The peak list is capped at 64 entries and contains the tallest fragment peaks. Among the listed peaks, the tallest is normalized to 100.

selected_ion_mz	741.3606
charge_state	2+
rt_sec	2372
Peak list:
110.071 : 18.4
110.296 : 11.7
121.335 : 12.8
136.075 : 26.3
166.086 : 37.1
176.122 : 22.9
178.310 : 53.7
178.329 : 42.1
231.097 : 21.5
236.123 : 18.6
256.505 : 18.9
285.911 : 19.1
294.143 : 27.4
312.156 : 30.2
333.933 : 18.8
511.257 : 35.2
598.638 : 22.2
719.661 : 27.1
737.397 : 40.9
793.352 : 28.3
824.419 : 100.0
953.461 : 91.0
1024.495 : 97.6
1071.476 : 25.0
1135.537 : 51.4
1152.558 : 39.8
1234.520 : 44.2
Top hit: ETVQAESSMTALSK [good]
Mods: none | Chemical formula: C60H104N16O25S | Error: -0.9 ppm | Cleavages seen: 6 of 13 | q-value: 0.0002 | Neutral mass: 1480.707 Da | Order not shown by the fragments: E1-T2, S8-K14
Fragment ions:
m/z 231.097: b2
m/z 312.156: b3-H2O
m/z 511.257: b5-H2O
m/z 737.397: y7
m/z 824.419: y8
m/z 953.461: y9
m/z 1024.495: y10
m/z 1135.537: y11-NH3
m/z 1152.558: y11

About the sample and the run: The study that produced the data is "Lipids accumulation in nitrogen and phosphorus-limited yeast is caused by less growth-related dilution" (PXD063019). The study covers Yarrowia lipolytica and Rhodotorula toruloides. The sample: strain: IFO0880; material: cells; method: label-free data-dependent acquisition, Orbitrap Fusion Lumos. The peptides result from digestion with trypsin. The method of fragmentation was HCD.